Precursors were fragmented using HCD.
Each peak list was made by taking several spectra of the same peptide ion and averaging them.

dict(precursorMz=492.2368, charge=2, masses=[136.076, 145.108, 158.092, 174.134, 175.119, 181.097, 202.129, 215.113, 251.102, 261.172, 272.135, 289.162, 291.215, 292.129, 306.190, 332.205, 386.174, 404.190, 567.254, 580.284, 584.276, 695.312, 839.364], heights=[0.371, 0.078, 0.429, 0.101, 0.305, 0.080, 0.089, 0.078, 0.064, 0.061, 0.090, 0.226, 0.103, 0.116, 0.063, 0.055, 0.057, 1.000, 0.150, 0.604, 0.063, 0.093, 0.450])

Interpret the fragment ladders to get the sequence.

With m/z 492.2368 and charge 2+, the precursor has a neutral mass of 982.459 Da.

b ladder, read from the N-terminal end, beginning with a proton (1.007):
b1 202.129: +201.122 = G with the terminal +144.10
b2 289.162: +87.033 = S
b3 404.190: +115.028 = D
b4 567.254: +163.064 = Y
b5 695.312: +128.058 = Q
What is left from the last b ion to MH+ less water: 270.14 = tentatively N + R, order unknown

That gives [iTRAQ4plex]-GSDYQ(270.14 Da); these steps do not settle the rest.

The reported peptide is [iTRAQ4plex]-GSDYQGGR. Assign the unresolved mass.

The gap of 270.14 is GGR, calculated 270.144.
Total: 982.459 Da calculated, 982.459 Da from the precursor.

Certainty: 0.99
Peak identities: {"175.119": "y1 +R", "580.284": "y5", "202.129": "b1 +[iTRAQ4plex]-G", "289.162": "b2 +S", "404.190": "b3 +D", "567.254": "b4 +Y", "695.312": "b5 +Q", "158.092": "y1-NH3", "215.113": "y2-NH3", "272.135": "y3-NH3", "174.134": "a1", "261.172": "a2", "292.129": "internal YQ", "136.076": "immonium Y", "145.108": "whole tag"}